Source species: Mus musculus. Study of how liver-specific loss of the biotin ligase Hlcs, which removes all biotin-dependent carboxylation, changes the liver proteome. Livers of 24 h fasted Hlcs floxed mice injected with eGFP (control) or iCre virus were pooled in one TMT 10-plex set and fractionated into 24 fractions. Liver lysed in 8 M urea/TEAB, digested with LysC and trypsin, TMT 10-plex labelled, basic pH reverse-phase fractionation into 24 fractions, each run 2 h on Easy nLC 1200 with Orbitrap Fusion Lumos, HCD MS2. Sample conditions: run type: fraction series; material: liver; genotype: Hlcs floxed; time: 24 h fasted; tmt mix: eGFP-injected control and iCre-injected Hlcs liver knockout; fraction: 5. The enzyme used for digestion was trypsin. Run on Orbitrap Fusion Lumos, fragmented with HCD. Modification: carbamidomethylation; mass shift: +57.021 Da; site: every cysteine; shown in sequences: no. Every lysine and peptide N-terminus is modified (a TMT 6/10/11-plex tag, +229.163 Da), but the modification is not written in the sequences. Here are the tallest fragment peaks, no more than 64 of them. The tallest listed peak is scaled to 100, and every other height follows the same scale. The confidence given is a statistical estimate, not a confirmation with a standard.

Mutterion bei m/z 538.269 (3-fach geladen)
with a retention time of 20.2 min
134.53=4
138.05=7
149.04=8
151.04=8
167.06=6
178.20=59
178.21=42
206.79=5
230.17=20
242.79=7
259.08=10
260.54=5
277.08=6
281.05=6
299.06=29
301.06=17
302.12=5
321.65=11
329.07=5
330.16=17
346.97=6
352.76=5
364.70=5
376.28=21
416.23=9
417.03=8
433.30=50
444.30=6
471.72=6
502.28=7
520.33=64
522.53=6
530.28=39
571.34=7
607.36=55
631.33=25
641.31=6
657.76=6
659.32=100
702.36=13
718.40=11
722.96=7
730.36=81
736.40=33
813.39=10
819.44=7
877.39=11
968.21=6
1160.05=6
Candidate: GENEAM(ox)ESSGK
Match confidence: 99%
Alternative assignments: none
Modifications: oxidation on M6
Formula: C59[13C]8H111N15[15N]2O26S
Monoisotopic mass: 1611.7816 Da
Matched intensity: 65%
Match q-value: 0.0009
Taxon: Mus musculus
Precursor neutral mass: 1611.785 Da
Order not shown by the fragments: G1-E2
Fragment annotation:
134.53=4 unknown
138.05=7 unknown
149.04=8 unknown
151.04=8 unknown
167.06=6 unknown
178.20=59 unknown
178.21=42 unknown
206.79=5 unknown
230.17=20 cleaved tag
242.79=7 unknown
259.08=10 internal-M(ox)E-H2O
260.54=5 unknown
277.08=6 internal-M(ox)E
281.05=6 unknown
299.06=29 unknown
301.06=17 unknown
302.12=5 unknown
321.65=11 unknown
329.07=5 unknown
330.16=17 unknown
346.97=6 unknown
352.76=5 unknown
364.70=5 unknown
376.28=21 y1+
416.23=9 b2+
417.03=8 unknown
433.30=50 y2+
444.30=6 unknown
471.72=6 unknown
502.28=7 a3+
520.33=64 y3+
522.53=6 unknown
530.28=39 b3+
571.34=7 unknown
607.36=55 y4+
631.33=25 a4+
641.31=6 b4-H2O+
657.76=6 unknown
659.32=100 b4+
702.36=13 a5+
718.40=11 y5-H2O+
722.96=7 unknown
730.36=81 b5+
736.40=33 y5+
813.39=10 b6-CH4SO+
819.44=7 y6-CH4SO+
877.39=11 b6+
968.21=6 unknown
1160.05=6 unknown